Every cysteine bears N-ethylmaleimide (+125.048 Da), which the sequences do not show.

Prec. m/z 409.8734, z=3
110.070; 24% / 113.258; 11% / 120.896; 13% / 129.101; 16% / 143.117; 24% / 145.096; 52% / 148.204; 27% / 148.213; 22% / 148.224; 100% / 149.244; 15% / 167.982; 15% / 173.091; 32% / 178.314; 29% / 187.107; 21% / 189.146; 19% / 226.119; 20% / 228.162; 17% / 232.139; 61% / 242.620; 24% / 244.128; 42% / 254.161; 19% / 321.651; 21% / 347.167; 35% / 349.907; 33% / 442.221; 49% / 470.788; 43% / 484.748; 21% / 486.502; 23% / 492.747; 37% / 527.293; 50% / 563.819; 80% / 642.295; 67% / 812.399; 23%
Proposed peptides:
1. GSVTAAVASHDGR 99%
Calculated mass: 1226.6004 Da
Share of listed intensity explained: 37%
Backbone bonds with an ion: 7 of 12
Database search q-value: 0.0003
Assigned peaks:
110.070; 24% immonium H / 113.258; 11% n/a / 120.896; 13% n/a / 129.101; 16% n/a / 143.117; 24% n/a / 145.096; 52% n/a / 148.204; 27% n/a / 148.213; 22% n/a / 148.224; 100% n/a / 149.244; 15% n/a / 167.982; 15% n/a / 173.091; 32% n/a / 178.314; 29% n/a / 187.107; 21% n/a / 189.146; 19% n/a / 226.119; 20% b3-18 / 228.162; 17% n/a / 232.139; 61% y2 / 242.620; 24% y4^2 / 244.128; 42% b3 / 254.161; 19% n/a / 321.651; 21% y6^2 / 347.167; 35% y3 / 349.907; 33% n/a / 442.221; 49% y9^2 / 470.788; 43% n/a / 484.748; 21% n/a / 486.502; 23% n/a / 492.747; 37% y10^2 / 527.293; 50% n/a / 563.819; 80% n/a / 642.295; 67% y6 / 812.399; 23% y8

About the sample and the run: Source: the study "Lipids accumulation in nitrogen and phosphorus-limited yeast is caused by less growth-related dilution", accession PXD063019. The study's record names Yarrowia lipolytica and Rhodotorula toruloides. Proteins were cut into peptides with trypsin. Fragmentation by HCD.